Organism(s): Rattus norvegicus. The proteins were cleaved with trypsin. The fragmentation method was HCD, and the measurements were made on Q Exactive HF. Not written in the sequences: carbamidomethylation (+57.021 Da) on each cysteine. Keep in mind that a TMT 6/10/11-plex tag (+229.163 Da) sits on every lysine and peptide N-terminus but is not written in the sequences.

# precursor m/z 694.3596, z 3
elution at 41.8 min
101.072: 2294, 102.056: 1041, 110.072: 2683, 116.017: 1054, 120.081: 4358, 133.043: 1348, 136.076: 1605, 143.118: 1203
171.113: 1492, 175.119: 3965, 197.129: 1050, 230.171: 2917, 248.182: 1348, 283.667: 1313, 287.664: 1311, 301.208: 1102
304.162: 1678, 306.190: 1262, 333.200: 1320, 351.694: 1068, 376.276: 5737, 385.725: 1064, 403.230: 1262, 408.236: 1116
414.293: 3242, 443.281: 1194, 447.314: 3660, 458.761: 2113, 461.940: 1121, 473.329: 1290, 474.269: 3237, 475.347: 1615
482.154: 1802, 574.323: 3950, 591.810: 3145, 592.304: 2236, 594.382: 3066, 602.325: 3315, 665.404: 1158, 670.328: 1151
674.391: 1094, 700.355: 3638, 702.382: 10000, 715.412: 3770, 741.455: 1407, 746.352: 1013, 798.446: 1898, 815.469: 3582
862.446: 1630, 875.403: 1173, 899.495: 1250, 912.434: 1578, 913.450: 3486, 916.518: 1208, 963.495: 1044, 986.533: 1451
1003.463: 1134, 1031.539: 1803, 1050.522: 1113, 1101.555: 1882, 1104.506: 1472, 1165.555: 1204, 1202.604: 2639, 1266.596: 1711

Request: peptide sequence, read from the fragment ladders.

Taking the precursor at m/z 694.3596 with its charge of 3+, we get a neutral mass of 2080.057 Da.

Reading from the C-terminal end, the y series starts at water plus a proton (19.018):
y1 175.119: +156.101 = R
y2 304.162: +129.043 = E
y3 403.230: +99.068 = V
y4 474.269: +71.039 = A
y5 602.325: +128.056 = Q
y6 715.412: +113.087 = L/I
y7 862.446: +147.034 = M(+15.99)
y8 963.495: +101.049 = T
y9 1050.522: +87.027 = S
y10 1165.555: +115.033 = D
y11 1266.596: +101.041 = T
Taking the last y ion from MH+ leaves 814.47 = a gap (residues unknown)

b series, N-terminal end first, starting from the mass of a proton (1.007):
b1 301.208: +300.201 = A with the terminal +229.16
b2 414.293: +113.085 = L/I
b3 574.323: +160.030 = C(+57.02)
b4 702.382: +128.059 = Q
b5 815.469: +113.087 = L/I
b6 916.518: +101.049 = T
b7 1031.539: +115.021 = D

We match the spectrum to ALCQITDSTM(+15.99)LQAVER, calculated mass 2080.050 Da. These steps cannot tell L from I.

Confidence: 0.99
Matched peaks:
y1+: 175.119
y2+: 304.162
y3+: 403.230
y4+: 474.269
y5+: 602.325
y6+: 715.412
y7+: 862.446
y8+: 963.495
y9+: 1050.522
y10+: 1165.555
y11+: 1266.596
b1+: 301.208
b2+: 414.293
b3+: 574.323
b4+: 702.382
b5+: 815.469
b6+: 916.518
b7+: 1031.539
y9-CH4SO+: 986.533
b5-NH3+: 798.446
b6-NH3+: 899.495
b8-NH3+: 1101.555
b9-NH3+: 1202.604
a4+: 674.391
internal AV-CO: 143.118
internal AV: 171.113
imm(Q): 101.072
imm(E): 102.056
imm(C(cam)): 133.043
intact tag: 230.171